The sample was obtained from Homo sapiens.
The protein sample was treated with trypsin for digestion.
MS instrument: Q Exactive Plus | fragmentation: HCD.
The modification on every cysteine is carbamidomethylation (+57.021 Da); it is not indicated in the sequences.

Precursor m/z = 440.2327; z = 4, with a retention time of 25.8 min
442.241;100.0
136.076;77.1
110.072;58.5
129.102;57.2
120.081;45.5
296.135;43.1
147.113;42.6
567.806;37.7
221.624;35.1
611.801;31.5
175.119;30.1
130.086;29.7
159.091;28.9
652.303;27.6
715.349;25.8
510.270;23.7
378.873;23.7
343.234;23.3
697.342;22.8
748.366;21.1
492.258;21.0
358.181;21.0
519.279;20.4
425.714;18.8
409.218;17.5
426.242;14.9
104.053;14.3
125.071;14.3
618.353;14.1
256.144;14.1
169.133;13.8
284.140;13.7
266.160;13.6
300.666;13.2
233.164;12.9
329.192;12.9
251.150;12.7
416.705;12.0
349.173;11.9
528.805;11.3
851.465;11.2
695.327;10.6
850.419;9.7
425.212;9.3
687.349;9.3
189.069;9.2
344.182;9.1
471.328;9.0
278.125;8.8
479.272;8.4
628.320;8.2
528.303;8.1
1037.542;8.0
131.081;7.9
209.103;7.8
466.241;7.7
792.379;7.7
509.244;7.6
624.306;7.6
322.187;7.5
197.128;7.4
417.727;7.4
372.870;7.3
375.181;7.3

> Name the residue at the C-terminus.
K (lysine).

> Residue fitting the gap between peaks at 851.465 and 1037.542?
Gap: 186.077 | Match: tryptophan (W) | Residue mass: 186.079

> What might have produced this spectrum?
SAHLTNPWNEHKPVK - 99%

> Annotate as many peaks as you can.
[(110.072, "imm(H)"), (129.102, "y1-H2O"), (130.086, "y1-NH3"), (131.081, "a2"), (147.113, "y1"), (159.091, "imm(W)"), (278.125, "b3-H2O"), (296.135, "b3"), (322.187, "internal AHL"), (343.234, "y3"), (378.873, "y9(3+)"), (409.218, "b4"), (417.727, "y7-NH3(2+)"), (426.242, "y7(2+)"), (466.241, "internal HLTN"), (471.328, "y4"), (492.258, "b5-H2O"), (509.244, "internal NEHK"), (510.270, "b5"), (519.279, "y8(2+)"), (567.806, "y9(2+)"), (624.306, "b6"), (792.379, "internal PWNEHK"), (851.465, "y7"), (1037.542, "y8")]